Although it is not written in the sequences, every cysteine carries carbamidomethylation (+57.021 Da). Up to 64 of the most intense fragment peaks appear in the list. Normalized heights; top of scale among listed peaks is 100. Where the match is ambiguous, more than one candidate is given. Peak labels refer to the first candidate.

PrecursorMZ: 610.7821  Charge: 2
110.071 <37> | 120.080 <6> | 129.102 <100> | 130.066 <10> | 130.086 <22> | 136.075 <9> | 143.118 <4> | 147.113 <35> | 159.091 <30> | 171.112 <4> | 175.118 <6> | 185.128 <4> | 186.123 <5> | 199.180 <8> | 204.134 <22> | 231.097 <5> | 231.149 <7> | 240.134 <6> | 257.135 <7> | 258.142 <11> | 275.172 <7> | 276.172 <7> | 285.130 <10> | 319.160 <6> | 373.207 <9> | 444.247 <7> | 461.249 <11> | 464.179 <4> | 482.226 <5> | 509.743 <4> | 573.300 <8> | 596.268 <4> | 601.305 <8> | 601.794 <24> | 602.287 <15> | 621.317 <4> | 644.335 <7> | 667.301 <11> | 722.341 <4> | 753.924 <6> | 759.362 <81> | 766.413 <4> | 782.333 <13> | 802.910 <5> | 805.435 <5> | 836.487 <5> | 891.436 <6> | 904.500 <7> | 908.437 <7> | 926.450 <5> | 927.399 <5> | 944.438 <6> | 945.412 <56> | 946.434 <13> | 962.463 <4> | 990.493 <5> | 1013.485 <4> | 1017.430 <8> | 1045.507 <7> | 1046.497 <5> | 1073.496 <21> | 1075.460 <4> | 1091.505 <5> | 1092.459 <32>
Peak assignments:
ion	m/z
y1	147.11
y2	204.13
y3	319.16
y4	482.23
y5	596.27
y6	667.30
y7	782.33
y8	945.41
y9	1092.46
b2	276.17
b8	1017.43
y1-H2O	129.10
y1-NH3	130.09
y2-H2O	186.12
y8-H2O	927.40
int. YDAN	464.18
F immonium	120.08
Y immonium	136.08
Candidate: KFYDANYDGK
P(correct): 0.99
Mods: none
Elemental formula: C56H77N13O18
Precursor neutral mass: 1219.550 Da
Order not shown by the fragments: none

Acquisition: The study covers Homo sapiens and Mus musculus. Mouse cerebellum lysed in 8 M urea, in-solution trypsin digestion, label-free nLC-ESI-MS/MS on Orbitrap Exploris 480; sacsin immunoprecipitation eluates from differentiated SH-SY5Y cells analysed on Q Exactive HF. Recorded for this sample: strain: C57BL/6; material: cerebellum; genotype: wild type; extract: whole tissue lysate (8 M urea); method: Orbitrap Exploris 480. Digested with trypsin. Tandem mass spectra were obtained by HCD.